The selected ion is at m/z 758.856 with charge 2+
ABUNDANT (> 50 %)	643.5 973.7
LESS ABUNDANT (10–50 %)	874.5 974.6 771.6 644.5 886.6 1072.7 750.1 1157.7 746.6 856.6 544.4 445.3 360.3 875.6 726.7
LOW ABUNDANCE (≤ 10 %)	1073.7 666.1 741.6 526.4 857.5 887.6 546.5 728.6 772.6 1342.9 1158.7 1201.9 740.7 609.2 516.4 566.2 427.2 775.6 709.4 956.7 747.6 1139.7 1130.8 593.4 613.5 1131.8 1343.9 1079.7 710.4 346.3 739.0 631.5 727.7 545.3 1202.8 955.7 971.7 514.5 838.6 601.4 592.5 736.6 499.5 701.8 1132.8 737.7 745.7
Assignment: VSEEVSDQPWGQR (prob. 0.99)
Modified residues: none
Calculated mass: 1515.6954 Da
Explained intensity: 84%
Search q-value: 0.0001
Residues the ladder does not order: V1-S2, G11-Q12
Ion assignments: y3 360.3 | b4 445.3 | a5 516.4 | b5-H2O 526.4 | b5 544.4 | b5+i 545.3 | y4 546.5 | b6-H2O 613.5 | b6 631.5 | y5 643.5 | y5+i 644.5 | y11^2 666.1 | b7-H2O 728.6 | b7 746.6 | b7+i 747.6 | parent-H2O^2 750.1 | y6 771.6 | y6+i 772.6 | b8-H2O 856.6 | b8 874.5 | b8+i 875.6 | y7 886.6 | y7+i 887.6 | y8-H2O 955.7 | y8-NH3 956.7 | b9 971.7 | y8 973.7 | y8+i 974.6 | y9 1072.7 | y9+i 1073.7 | b10-H2O 1139.7 | b10 1157.7 | b10+i 1158.7 | y10 1201.9 | y10+i 1202.8 | b12 1342.9 | b12+i 1343.9

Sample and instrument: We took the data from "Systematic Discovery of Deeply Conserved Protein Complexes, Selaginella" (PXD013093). Taxonomy: Selaginella moellendorffii. Conditions of this sample: run type: fraction series; material: green tissue; extract: native protein extract, size exclusion chromatography; fraction: SEC fraction 26. Protease used: trypsin. Spectra were acquired on Orbitrap Fusion Lumos. Fragment masses are of low resolution, good to about 0.5 m/z.